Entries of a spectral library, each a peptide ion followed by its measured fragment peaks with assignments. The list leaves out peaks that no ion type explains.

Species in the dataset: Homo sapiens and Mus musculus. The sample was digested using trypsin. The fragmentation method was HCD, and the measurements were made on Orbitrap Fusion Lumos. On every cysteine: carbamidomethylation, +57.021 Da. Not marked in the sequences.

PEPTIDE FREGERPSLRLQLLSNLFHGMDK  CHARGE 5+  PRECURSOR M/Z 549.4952
147.113 13 y1, 195.087 4 internal HG, 242.150 3 internal LQ
262.140 6 y2, 285.135 3 internal FH, 294.134 28 y5^2+
367.668 7 y6^2+, 388.196 10 b6^2+, 393.179 3 y3
441.155 9 internal HGMD, 450.202 32 y4, 528.262 3 b9-NH3^2+
528.298 4 b13^3+, 545.893 6 prec-H2O^5+, 546.092 14 prec-NH3^5+
546.292 19 prec-NH3^5+ isotope, 546.492 16 prec-NH3^5+ 2nd isotope, 546.690 5 prec-NH3^5+ 3rd isotope
569.249 4 y5-H2O, 587.261 45 y5, 595.003 9 b15^3+
614.835 2 b10^2+, 633.018 100 b16^3+, 657.030 3 y17^3+
662.859 2 b11-NH3^2+, 670.713 74 b17^3+, 719.736 44 b18^3+
726.889 5 b12-NH3^2+, 734.330 14 y6, 949.021 7 b16^2+
1005.564 5 b17^2+
Confidence in the match: 0.99

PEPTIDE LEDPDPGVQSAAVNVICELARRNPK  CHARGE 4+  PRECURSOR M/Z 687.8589
155.082 3 internal PG, 185.092 4 internal DP-CO, 213.087 9 internal DP
215.139 28 a2, 226.155 2 y2-H2O, 243.135 25 b2
245.077 2 internal ED, 254.151 5 internal PGV, 270.109 2 internal DPG
328.115 12 internal DPD, 358.162 23 b3, 367.162 4 internal PDPG
369.178 3 internal DPGV, 382.209 6 internal PGVQ, 466.231 4 internal PDPGV
570.242 13 b5, 572.307 3 y9^2+, 628.850 13 y10^2+
678.384 8 y11^2+, 724.317 47 b7, 726.894 3 y12-NH3^2+
727.065 36 y20^3+, 727.399 71 y20^3+ isotope, 735.405 37 y12^2+
735.907 40 y12^2+ isotope, 765.407 3 y21^3+, 765.741 5 y21^3+ isotope
784.939 28 y13^2+, 785.440 32 y13^2+ isotope, 797.758 9 y22^3+
798.092 20 y22^3+ isotope, 811.948 3 y14-NH3^2+, 820.458 44 y14^2+
820.959 57 y14^2+ isotope, 823.385 27 b8, 836.101 7 y23^3+
836.436 19 y23^3+ isotope, 855.976 31 y15^2+, 856.478 38 y15^2+ isotope
890.486 3 y16-H2O^2+, 890.982 7 y16-NH3^2+, 899.492 72 y16^2+
899.993 100 y16^2+ isotope, 951.443 5 b9, 954.517 5 y17-H2O^2+
955.012 18 y17-NH3^2+, 963.522 52 y17^2+, 964.023 76 y17^2+ isotope
1013.056 3 y18^2+, 1013.557 5 y18^2+ isotope, 1020.465 4 b10-H2O
1038.476 2 b10, 1041.567 7 y19^2+, 1081.586 3 y20-NH3^2+
1090.093 12 y20^2+, 1090.594 24 y20^2+ isotope, 1109.513 3 b11
1180.548 4 b12
Confidence in the match: 0.99

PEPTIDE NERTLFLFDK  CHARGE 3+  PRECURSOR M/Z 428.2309
147.113 45 y1, 216.098 4 a2, 233.165 31 internal LF-CO
235.108 4 internal FD-CO, 244.093 3 b2, 244.129 10 y2-H2O
245.113 5 y2-NH3, 251.124 4 b4^2+, 261.160 16 internal LF
261.650 6 y4^2+, 262.140 72 y2, 263.103 5 internal FD
335.184 5 y5^2+, 376.187 8 internal LFD, 383.168 3 b3-NH3
391.198 4 y3-H2O, 400.194 11 b3, 409.208 100 y3
473.247 11 a4, 483.231 7 b4-H2O, 484.215 16 b4-NH3
501.242 31 b4, 520.301 8 y8^2+, 522.292 79 y4
523.254 3 internal FLFD, 584.822 12 y9^2+, 586.331 20 a5
596.316 2 b5-H2O, 597.299 19 b5-NH3, 614.325 50 b5
669.360 47 y5, 733.398 10 a6, 744.368 9 b6-NH3
761.393 26 b6, 782.444 2 y6
Confidence in the match: 0.99

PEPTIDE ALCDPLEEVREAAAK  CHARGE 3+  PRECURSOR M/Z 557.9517
147.113 23 y1, 157.134 61 a2, 185.129 14 b2
218.150 8 y2, 345.159 5 b3, 496.577 9 y13^3+
534.273 4 y14^3+, 551.951 5 prec-H2O^3+, 597.827 4 y11-H2O^2+
606.833 100 y11^2+, 664.346 39 y12^2+, 735.851 8 y13-NH3^2+
744.362 98 y13^2+, 763.370 6 b14^2+, 873.477 7 y8
1002.518 12 y9, 1115.598 4 y10, 1212.651 9 y11
Confidence in the match: 0.99

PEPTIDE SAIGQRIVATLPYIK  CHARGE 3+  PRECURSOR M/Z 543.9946
147.113 9 y1, 157.134 6 internal AI-CO, 159.077 17 b2
185.128 2 internal AI, 233.129 4 internal PY-CO, 242.150 3 internal AIG
244.166 1 a3, 260.197 10 y2, 260.661 2 y4^2+
261.124 6 internal PY, 272.161 4 b3, 307.175 4 b6^2+
342.188 2 internal GQR, 363.717 3 b7^2+, 374.208 5 internal LPY
423.260 1 y3, 455.273 4 internal IGQR, 520.313 36 y4
587.372 2 y10^2+, 613.342 6 b6, 633.398 4 y5
651.400 8 y11^2+, 670.907 4 y12-H2O^2+, 679.912 100 y12^2+
698.430 2 a7, 726.426 7 b7, 734.445 9 y6
736.454 66 y13^2+, 771.972 6 y14^2+, 805.482 22 y7
825.495 2 b8, 896.530 2 b9, 904.550 5 y8
979.567 2 b10-H2O, 997.578 2 b10
Confidence in the match: 0.99